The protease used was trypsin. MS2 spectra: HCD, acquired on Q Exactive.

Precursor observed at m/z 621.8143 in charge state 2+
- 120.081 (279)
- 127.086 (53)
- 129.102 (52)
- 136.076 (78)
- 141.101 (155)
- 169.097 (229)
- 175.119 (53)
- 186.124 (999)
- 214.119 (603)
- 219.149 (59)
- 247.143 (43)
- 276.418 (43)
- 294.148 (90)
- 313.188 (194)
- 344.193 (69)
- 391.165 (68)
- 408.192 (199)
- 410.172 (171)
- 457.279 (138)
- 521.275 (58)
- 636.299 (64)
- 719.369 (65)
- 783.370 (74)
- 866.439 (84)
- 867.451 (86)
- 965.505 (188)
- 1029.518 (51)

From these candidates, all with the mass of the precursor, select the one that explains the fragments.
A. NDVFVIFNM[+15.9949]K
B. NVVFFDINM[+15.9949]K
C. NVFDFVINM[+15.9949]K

It is B, NVVFFDINM[+15.9949]K. Matching the b and y ions to the spectrum gives 2 for A, 8 for B and 5 for C.

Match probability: 99%
Explained peaks: 294.148 y2, 408.192 y3, 521.275 y4, 636.299 y5, 783.370 y6, 1029.518 y8, 214.119 b2, 313.188 b3, 129.102 y1-H2O, 344.193 y3-CH4SO, 391.165 y3-NH3, 457.279 y4-CH4SO, 719.369 y6-CH4SO, 866.439 y7-CH4SO, 965.505 y8-CH4SO, 186.124 a2, 219.149 internal VF-CO, 247.143 internal VF, 410.172 internal FFD, 120.081 F immonium